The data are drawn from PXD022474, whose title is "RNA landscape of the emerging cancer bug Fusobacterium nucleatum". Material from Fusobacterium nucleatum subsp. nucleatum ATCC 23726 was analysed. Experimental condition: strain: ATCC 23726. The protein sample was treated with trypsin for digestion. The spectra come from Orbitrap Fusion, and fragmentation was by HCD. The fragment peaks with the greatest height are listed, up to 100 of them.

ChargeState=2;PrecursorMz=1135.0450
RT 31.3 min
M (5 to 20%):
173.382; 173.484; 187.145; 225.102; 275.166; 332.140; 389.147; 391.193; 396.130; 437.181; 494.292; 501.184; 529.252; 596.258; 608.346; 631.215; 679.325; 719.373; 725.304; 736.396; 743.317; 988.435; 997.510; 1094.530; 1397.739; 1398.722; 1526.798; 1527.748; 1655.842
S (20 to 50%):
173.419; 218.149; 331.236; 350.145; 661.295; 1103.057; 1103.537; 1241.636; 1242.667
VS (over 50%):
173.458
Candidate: EM(+15.99)HSLEEGVKDYVQNYLAK
Probability: 99%
Other possibilities: none found
Intensity explained: 44%; Backbone bonds with an ion: 10 of 18; Protein match: ADP-L-glycero-D-manno-heptose-6-epimerase (hldD, Q8RIA5); Protein positions: 309-327; Protein's organism: Fusobacterium nucleatum; Order not fixed by the main ion series: E1-S4, G8-V9, K10-V13, A18-K19
Fragment annotation: 218.149 -> y_2 | 331.236 -> y_3 | 494.292 -> y_4 | 608.346 -> y_5 | 736.396 -> y_6 | 1241.636 -> y_10 | 1397.739 -> y_12 | 1526.798 -> y_13 | 1655.842 -> y_14 | 501.184 -> b_4 | 743.317 -> b_6 | 719.373 -> y_6-NH3 | 350.145 -> b_3-CH4SO | 396.130 -> b_3-H2O | 437.181 -> b_4-CH4SO | 596.258 -> b_5-H2O | 725.304 -> b_6-H2O | 1103.057 -> precursor-CH4SO(2+)